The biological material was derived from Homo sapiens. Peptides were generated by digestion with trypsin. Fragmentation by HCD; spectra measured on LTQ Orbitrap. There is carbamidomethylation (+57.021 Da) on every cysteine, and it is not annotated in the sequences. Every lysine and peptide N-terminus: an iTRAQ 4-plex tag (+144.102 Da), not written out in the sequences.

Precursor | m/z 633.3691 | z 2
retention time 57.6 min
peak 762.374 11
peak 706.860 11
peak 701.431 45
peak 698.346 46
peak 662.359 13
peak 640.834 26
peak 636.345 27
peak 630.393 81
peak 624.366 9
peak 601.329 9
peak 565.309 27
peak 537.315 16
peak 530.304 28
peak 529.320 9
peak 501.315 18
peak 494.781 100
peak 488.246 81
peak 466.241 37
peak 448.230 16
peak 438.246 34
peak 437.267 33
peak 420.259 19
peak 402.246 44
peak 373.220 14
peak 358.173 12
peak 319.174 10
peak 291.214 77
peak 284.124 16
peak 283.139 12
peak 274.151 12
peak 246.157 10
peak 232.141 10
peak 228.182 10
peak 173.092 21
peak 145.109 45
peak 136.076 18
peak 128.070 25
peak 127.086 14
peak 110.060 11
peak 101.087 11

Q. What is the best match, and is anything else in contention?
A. SSFVAPLEK [very high, 99%]

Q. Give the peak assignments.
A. [(145.109, "tag ion"), (232.141, "b1"), (291.214, "y1"), (319.174, "b2"), (402.246, "y2-H2O"), (420.259, "y2"), (438.246, "a3"), (448.230, "b3-H2O"), (466.241, "b3"), (537.315, "a4"), (565.309, "b4"), (624.366, "parent-H2O^2"), (630.393, "y4"), (636.345, "b5"), (701.431, "y5")]

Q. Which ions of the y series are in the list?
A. y1, y2, y4 and y5.

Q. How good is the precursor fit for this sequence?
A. By calculation the m/z is 633.3708, which means an error of -2.7 ppm.